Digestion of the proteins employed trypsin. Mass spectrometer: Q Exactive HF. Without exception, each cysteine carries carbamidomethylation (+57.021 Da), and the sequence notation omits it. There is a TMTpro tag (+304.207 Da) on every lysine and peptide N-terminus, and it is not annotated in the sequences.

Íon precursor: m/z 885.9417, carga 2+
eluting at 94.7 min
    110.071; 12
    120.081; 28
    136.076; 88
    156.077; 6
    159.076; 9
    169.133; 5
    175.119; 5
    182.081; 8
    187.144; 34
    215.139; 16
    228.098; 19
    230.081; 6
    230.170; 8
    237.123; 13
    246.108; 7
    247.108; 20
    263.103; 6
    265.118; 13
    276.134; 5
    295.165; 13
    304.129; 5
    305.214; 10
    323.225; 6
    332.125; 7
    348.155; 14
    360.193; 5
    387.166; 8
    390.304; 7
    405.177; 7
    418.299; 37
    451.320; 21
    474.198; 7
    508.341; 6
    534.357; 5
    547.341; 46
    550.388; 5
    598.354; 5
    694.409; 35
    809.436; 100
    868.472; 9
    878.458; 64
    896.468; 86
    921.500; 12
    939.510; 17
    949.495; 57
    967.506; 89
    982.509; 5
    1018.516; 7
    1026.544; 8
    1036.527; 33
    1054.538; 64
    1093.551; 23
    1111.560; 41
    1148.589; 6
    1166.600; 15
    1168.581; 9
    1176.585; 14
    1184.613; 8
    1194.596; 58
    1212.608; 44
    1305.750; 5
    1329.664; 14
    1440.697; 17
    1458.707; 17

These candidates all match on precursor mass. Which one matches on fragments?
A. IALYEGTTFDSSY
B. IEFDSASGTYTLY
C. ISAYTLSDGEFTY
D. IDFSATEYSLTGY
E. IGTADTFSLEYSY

B
Ion types: b and y; matched: 2 for A, 11 for B, 2 for C, 3 for D and 2 for E.

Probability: 99%
Identified fragments: 120.081 is imm F | 136.076 is imm Y | 159.076 is SA internal | 182.081 is y1 | 187.144 is TL-CO internal | 215.139 is TL internal | 228.098 is SAS-H2O internal | 237.123 is TY-CO internal | 246.108 is SAS internal | 247.108 is TY-H2O internal | 263.103 is FD internal | 265.118 is TY internal | 295.165 is y2 | 305.214 is cleaved tag | 390.304 is a1 | 418.299 is b1 | 547.341 is b2 | 694.409 is b3 | 809.436 is b4 | 868.472 is a5 | 878.458 is b5-H2O | 896.468 is b5 | 939.510 is a6 | 949.495 is b6-H2O | 967.506 is b6 | 1026.544 is a7 | 1036.527 is b7-H2O | 1054.538 is b7 | 1093.551 is b8-H2O | 1111.560 is b8 | 1184.613 is a9 | 1194.596 is b9-H2O | 1212.608 is b9 | 1458.707 is b11-H2O